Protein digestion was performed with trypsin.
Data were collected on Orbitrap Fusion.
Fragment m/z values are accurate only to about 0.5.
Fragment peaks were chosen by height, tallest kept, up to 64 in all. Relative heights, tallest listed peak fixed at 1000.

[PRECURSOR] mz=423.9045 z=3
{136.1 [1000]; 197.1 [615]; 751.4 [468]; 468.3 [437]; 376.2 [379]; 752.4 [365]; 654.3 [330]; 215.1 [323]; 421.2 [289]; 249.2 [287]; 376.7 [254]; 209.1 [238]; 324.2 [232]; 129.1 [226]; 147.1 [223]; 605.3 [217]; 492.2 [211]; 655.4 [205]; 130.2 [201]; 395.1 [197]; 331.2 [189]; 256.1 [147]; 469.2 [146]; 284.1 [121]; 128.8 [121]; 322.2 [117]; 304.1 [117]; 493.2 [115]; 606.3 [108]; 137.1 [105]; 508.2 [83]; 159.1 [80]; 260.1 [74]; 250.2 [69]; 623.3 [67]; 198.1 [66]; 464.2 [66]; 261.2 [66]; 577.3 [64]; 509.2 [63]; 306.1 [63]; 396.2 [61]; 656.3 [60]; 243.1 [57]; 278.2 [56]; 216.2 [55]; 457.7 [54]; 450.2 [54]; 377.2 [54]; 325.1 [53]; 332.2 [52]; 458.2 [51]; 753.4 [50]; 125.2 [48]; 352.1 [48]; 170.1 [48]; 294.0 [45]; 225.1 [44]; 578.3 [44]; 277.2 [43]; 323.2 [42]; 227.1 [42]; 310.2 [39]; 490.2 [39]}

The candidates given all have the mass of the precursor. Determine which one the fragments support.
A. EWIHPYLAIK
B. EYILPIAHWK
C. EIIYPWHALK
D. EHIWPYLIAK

Best fit: C

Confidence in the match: secure
Assignments: 129.1 -> y1-H2O; 136.1 -> Y immonium; 147.1 -> y1; 159.1 -> W immonium; 215.1 -> a2; 225.1 -> b2-H2O; 260.1 -> y2; 331.2 -> y3; 376.2 -> y6²⁺; 450.2 -> y4-H2O; 457.7 -> y7²⁺; 468.3 -> y4; 469.2 -> y4 isotope; 654.3 -> y5; 751.4 -> y6